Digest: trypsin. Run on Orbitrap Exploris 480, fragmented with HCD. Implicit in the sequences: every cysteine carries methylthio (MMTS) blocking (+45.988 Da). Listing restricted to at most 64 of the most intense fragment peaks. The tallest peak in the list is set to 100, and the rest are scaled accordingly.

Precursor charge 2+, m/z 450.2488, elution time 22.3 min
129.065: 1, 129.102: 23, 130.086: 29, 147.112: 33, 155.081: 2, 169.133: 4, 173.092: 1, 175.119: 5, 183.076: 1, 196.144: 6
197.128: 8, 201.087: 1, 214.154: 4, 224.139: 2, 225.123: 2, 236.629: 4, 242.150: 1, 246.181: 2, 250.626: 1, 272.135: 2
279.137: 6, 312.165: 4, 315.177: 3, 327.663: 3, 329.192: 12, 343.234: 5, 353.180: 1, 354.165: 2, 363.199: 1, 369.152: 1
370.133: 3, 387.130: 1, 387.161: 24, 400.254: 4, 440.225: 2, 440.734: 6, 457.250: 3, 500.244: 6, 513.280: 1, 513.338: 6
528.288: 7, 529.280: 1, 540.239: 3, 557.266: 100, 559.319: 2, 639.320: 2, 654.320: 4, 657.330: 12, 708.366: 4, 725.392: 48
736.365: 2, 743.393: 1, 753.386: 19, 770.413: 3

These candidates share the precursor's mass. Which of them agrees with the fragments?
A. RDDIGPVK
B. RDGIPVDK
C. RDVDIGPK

It is A, RDDIGPVK. Count of matched b and y ions: 15 for A, 4 for B and 4 for C.

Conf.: 0.99
Peaks accounted for:
147.112  y1
246.181  y2
343.234  y3
400.254  y4
513.338  y5
743.393  y7
272.135  b2
387.161  b3
500.244  b4
250.626  b4^2+
557.266  b5
279.137  b5^2+
654.320  b6
327.663  b6^2+
753.386  b7
129.102  y1-H2O
130.086  y1-NH3
363.199  y7-H2O^2+
369.152  b3-H2O
370.133  b3-NH3
540.239  b5-NH3
736.365  b7-NH3
725.392  a7
155.081  int(GP)
169.133  int(PV-CO)
197.128  int(PV)